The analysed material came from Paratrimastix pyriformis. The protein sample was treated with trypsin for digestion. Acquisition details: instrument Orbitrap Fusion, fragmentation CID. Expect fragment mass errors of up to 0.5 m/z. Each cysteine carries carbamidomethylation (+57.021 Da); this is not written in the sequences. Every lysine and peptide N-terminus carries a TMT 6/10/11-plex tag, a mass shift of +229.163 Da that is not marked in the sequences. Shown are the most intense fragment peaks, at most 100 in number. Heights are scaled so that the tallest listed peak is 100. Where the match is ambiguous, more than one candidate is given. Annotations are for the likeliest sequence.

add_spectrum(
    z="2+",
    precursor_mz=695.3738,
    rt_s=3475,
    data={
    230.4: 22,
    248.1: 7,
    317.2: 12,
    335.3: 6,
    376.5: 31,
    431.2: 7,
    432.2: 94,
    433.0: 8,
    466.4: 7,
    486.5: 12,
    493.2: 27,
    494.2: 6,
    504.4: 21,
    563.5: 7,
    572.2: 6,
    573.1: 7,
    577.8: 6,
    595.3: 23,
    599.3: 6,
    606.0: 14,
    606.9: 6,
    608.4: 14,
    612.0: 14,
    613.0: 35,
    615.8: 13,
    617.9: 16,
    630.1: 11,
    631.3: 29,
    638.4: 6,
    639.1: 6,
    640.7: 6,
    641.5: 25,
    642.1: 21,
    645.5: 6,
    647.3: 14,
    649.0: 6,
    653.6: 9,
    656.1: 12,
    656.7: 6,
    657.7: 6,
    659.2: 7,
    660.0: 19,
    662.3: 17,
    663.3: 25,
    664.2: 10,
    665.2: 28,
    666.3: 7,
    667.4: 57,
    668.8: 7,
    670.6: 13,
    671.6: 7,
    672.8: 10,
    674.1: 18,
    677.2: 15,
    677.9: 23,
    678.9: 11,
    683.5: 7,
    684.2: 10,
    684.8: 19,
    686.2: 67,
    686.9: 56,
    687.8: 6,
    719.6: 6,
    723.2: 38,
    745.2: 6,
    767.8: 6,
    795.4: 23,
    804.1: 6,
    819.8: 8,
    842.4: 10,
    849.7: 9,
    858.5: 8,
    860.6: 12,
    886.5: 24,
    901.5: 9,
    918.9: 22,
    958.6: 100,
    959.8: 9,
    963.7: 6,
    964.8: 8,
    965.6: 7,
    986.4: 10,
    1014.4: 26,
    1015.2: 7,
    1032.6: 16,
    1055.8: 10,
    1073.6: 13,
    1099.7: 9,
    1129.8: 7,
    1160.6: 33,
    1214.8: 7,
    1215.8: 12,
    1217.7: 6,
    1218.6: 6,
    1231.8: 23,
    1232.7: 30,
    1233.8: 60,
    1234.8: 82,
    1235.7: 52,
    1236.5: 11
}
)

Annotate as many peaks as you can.
y1 +K 376.5, y2 +Q 504.4, y3 +Y 667.4, y4 +Q 795.4, y5 +Y 958.6, y6 +D 1073.6, b1 +S 317.2, b2 +D 432.2, b3 +Y 595.3, b5 +QY 886.5, b6 +Q 1014.4, a5 858.5, parent-H2O²⁺ 686.2, b2 13C 433.0, y5 13C 959.8, b6 13C 1015.2

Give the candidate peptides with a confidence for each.
SDYQYQK
Match confidence: 99%
Alternatives: n/a

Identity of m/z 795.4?
The identity of the m/z 795.4 peak is y4: the last 4 residues (QYQK), charge 1+.